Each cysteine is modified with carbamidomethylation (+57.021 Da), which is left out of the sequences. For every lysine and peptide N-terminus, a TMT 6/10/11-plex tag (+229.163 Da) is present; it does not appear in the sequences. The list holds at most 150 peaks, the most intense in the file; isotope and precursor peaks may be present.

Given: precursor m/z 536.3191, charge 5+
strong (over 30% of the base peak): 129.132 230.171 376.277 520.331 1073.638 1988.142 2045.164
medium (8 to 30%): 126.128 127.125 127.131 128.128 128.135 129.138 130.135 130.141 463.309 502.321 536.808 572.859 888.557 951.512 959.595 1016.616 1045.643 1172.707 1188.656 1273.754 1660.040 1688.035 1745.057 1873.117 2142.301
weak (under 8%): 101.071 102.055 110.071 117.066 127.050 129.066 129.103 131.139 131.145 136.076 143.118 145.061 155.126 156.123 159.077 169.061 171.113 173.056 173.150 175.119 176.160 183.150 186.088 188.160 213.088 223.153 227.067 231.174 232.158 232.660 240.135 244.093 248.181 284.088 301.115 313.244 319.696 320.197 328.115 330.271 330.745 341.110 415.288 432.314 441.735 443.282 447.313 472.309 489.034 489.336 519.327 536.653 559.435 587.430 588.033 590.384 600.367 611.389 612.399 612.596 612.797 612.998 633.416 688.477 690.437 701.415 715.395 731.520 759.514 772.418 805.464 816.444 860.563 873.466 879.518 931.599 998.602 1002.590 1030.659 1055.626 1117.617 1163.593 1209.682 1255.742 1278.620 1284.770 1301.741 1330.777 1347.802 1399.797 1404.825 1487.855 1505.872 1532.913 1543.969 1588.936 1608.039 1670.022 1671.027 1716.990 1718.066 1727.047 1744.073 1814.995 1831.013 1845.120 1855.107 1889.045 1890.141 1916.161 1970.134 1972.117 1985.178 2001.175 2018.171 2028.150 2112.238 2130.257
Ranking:
#1 KTAEAGGVTGKGQDGIGSK, secure, 99%
Mods: only the fixed ones | Theoretical neutral mass: 2676.5582 Da | Explained intensity: 80% | Bonds covered: 18 of 18
Marked peaks: 101.071 (imm. Q), 102.055 (imm. E), 117.066 (internal GS-CO), 126.128 (reporter ion), 127.050 (internal GS-H2O), 127.125 (reporter ion), 127.131 (reporter ion), 128.128 (reporter ion), 128.135 (reporter ion), 129.066 (internal AG), 129.132 (reporter ion), 129.138 (reporter ion), 130.135 (reporter ion), 130.141 (reporter ion), 131.139 (reporter ion), 131.145 (reporter ion), 143.118 (internal GI-CO), 145.061 (internal GS), 159.077 (internal TG), 171.113 (internal GI), 173.056 (internal DG), 186.088 (internal GQ), 223.153 (y2-H2O²⁺), 230.171 (cleaved tag), 231.174 (cleaved tag+i), 232.158 (y2²⁺), 232.660 (y2²⁺+i), 244.093 (internal QD), 301.115 (internal GQD), 376.277 (y1), 415.288 (internal GK), 463.309 (y2), 472.309 (internal GKG), 502.321 (y3-H2O), 520.331 (y3), 559.435 (a1), 587.430 (b1), 600.367 (internal GKGQ), 633.416 (y4), 688.477 (b2), 690.437 (y5), 731.520 (a3), 759.514 (b3), 805.464 (y6), 860.563 (a4), 888.557 (b4), 931.599 (a5), 959.595 (b5), 998.602 (b6-H2O), 1016.616 (b6), 1045.643 (a7), 1055.626 (b7-H2O), 1073.638 (b7), 1172.707 (b8), 1255.742 (b9-H2O), 1273.754 (b9), 1330.777 (b10), 1347.802 (y9), 1404.825 (y10), 1487.855 (y11-H2O), 1505.872 (y11), 1660.040 (a11), 1670.022 (b11-H2O), 1671.027 (b11-H2O+i), 1688.035 (b11), 1727.047 (b12-H2O), 1745.057 (b12), 1845.120 (a13), 1855.107 (b13-H2O), 1873.117 (b13), 1970.134 (b14-H2O), 1988.142 (b14), 2028.150 (b15-NH3), 2045.164 (b15)

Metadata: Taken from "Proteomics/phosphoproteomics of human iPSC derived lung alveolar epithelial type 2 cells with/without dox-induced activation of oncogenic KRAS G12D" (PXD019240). The sample was obtained from Homo sapiens. Experimental condition: strain: iPSC line with NKX2-1 GFP and SFTPC tdTomato reporters; material: iPSC-derived alveolar epithelial type 2 cells; genotype: doxycycline-inducible KRAS G12D in AAVS1; extract: whole proteome; tmt mix: doxycycline vs vehicle. The peptides result from digestion with trypsin. These spectra were measured on Q Exactive HF-X. Processing: isotope clusters collapsed and converted to charge 1; other peaks left as measured.